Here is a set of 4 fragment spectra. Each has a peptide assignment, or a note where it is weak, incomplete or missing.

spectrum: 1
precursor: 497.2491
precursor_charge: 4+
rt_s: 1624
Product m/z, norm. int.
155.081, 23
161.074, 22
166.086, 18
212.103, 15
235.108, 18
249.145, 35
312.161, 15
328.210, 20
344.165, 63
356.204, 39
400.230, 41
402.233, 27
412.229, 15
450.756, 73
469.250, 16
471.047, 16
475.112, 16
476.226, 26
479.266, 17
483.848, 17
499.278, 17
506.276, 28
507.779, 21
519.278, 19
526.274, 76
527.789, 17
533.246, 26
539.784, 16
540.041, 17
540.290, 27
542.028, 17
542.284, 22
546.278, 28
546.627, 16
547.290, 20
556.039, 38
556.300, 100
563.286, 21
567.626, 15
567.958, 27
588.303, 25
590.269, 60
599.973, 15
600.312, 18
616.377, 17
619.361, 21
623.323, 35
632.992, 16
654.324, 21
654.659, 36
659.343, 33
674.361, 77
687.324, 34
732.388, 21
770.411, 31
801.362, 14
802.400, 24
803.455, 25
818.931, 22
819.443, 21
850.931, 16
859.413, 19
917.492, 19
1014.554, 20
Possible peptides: {"GMPPPLR(+14.02)GGPGGPGGPGGPM(+15.99)GR": 0.90}
Precursor neutral mass: 1984.967 Da
Annotated peaks: 161.074 (a2), 344.165 (y7²⁺), 412.229 (y4-CH4SO), 469.250 (y5-CH4SO), 476.226 (y4), 526.274 (y6-CH4SO), 533.246 (y5), 567.626 (y19³⁺), 567.958 (y19³⁺ iso1), 590.269 (y6), 599.973 (y20³⁺), 600.312 (y20³⁺ iso1), 623.323 (y7-CH4SO), 687.324 (y7), 770.411 (y18-CH4SO²⁺), 801.362 (y9), 802.400 (y18²⁺), 818.931 (y19-CH4SO²⁺), 850.931 (y19²⁺)

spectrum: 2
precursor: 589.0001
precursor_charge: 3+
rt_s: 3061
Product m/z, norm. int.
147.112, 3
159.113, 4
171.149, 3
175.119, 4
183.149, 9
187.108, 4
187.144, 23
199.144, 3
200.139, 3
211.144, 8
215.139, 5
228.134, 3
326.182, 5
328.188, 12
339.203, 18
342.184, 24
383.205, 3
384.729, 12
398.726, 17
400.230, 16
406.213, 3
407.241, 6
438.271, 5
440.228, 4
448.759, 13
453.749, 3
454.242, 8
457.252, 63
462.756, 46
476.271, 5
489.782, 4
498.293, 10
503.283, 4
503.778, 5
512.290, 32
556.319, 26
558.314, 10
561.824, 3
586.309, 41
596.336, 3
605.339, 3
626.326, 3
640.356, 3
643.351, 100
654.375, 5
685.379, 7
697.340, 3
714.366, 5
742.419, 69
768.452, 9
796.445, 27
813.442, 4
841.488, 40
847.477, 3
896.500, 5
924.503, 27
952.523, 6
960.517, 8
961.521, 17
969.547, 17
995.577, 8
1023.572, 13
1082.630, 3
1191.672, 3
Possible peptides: {"GGR(+14.02)GPFPLQVVSVGGPAR": 0.99}
Precursor neutral mass: 1763.978 Da
Annotated peaks: 159.113 (int(VS-CO)), 171.149 (int(VV-CO)), 175.119 (y1), 183.149 (int(PL-CO)), 187.108 (int(VS)), 199.144 (int(VV)), 200.139 (int(QV-CO)), 211.144 (int(PL)), 228.134 (int(QV)), 326.182 (y3-NH3), 339.203 (int(PLQ)), 342.184 (b4), 383.205 (y4-NH3), 398.726 (b8²⁺), 400.230 (y4), 438.271 (int(PLQV)), 440.228 (y5-NH3), 453.749 (b9-H2O²⁺), 454.242 (b9-NH3²⁺), 457.252 (y5), 462.756 (b9²⁺), 476.271 (y10-H2O²⁺), 503.283 (b10-H2O²⁺), 503.778 (b10-NH3²⁺), 512.290 (b10²⁺), 556.319 (y6), 558.314 (a6), 561.824 (b11²⁺), 586.309 (b6), 596.336 (b12-H2O²⁺), 605.339 (b12²⁺), 626.326 (y7-NH3), 643.351 (y7), 742.419 (y8), 768.452 (a8), 796.445 (b8), 841.488 (y9), 924.503 (b9), 952.523 (y10-NH3), 969.547 (y10), 995.577 (a10), 1023.572 (b10), 1082.630 (y11), 1191.672 (b12-H2O)

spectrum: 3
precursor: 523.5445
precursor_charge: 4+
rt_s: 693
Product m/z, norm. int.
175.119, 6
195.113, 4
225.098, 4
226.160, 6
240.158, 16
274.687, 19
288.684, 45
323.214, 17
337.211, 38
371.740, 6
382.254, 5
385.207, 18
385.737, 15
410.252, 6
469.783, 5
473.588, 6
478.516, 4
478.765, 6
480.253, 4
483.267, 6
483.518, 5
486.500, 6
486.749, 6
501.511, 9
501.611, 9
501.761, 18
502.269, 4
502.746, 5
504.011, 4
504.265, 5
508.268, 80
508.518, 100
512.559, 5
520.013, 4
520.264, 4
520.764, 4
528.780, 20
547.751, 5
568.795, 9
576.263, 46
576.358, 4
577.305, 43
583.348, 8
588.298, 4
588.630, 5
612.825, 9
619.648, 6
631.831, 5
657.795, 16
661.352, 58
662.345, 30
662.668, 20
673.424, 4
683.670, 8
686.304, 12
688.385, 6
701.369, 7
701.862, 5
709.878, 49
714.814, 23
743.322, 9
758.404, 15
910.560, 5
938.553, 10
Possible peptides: {"RKPPPPPPAPPSTSAPGR(+14.02)GGR": 0.95}
Precursor neutral mass: 2090.149 Da
Annotated peaks: 175.119 (y1), 195.113 (int(PP)), 240.158 (b4²⁺), 288.684 (b5²⁺), 337.211 (b6²⁺), 382.254 (b3), 385.207 (y12³⁺), 385.737 (b7²⁺), 469.783 (b9²⁺), 473.588 (y15³⁺), 480.253 (y10²⁺), 520.264 (y11-NH3²⁺), 520.764 (y11-NH3²⁺ iso1), 528.780 (y11²⁺), 568.795 (y12-NH3²⁺), 576.358 (b5), 577.305 (y12²⁺), 612.825 (y13²⁺), 661.352 (y14²⁺), 701.369 (y15-NH3²⁺), 709.878 (y15²⁺), 758.404 (y16²⁺), 910.560 (a9), 938.553 (b9)

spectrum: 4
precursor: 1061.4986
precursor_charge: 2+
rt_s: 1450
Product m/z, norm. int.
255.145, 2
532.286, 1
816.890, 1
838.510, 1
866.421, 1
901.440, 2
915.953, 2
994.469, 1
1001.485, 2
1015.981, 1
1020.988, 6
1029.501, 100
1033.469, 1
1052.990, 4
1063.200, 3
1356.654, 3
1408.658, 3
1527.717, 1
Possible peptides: {"GNM(+15.99)PQR(+14.02)GGGGGGSGGIGYPYPR": 0.60}
Precursor neutral mass: 2120.983 Da
Annotated peaks: 255.145 (y2-NH3), 532.286 (y4), 1029.501 (prec-CH4SO²⁺), 1052.990 (prec-NH3²⁺), 1408.658 (y16)

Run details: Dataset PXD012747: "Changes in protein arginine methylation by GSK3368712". The material is from Homo sapiens. Digestion enzyme: trypsin. MS2 fragmentation method: HCD.